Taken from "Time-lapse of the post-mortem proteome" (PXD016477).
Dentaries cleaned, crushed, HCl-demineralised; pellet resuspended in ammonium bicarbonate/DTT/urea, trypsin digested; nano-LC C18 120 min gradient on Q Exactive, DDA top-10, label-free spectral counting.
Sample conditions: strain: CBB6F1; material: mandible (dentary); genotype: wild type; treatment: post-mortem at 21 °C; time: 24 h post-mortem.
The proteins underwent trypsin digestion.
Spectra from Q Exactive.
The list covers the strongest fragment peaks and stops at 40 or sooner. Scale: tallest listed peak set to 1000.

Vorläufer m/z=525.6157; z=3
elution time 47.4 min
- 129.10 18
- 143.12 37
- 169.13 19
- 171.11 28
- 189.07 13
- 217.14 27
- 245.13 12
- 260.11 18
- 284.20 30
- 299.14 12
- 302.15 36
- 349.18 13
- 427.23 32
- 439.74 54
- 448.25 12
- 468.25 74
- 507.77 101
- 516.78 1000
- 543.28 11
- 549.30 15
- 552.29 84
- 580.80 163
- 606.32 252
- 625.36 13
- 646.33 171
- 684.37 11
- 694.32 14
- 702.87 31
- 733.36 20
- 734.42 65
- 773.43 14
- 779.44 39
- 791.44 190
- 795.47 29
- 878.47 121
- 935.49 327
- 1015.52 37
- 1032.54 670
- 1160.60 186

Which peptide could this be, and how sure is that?
1) AVIMGAPGSGKGTVSSR 0.99

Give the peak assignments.
143.12 is a2; 171.11 is b2; 189.07 is internal MG; 217.14 is internal IM-CO; 245.13 is internal IM; 260.11 is internal MGA; 284.20 is b3; 299.14 is internal PGSG; 302.15 is internal IMG; 349.18 is y3; 427.23 is internal PGSGK; 439.74 is y9(2+); 448.25 is y4; 468.25 is y10(2+); 507.77 is y11-H2O(2+); 516.78 is y11(2+); 549.30 is y5; 552.29 is y12(2+); 580.80 is y13(2+); 606.32 is y6; 646.33 is y14(2+); 702.87 is y15(2+); 734.42 is y7; 773.43 is y8-H2O; 791.44 is y8; 878.47 is y9; 935.49 is y10; 1015.52 is y11-NH3; 1032.54 is y11; 1160.60 is y13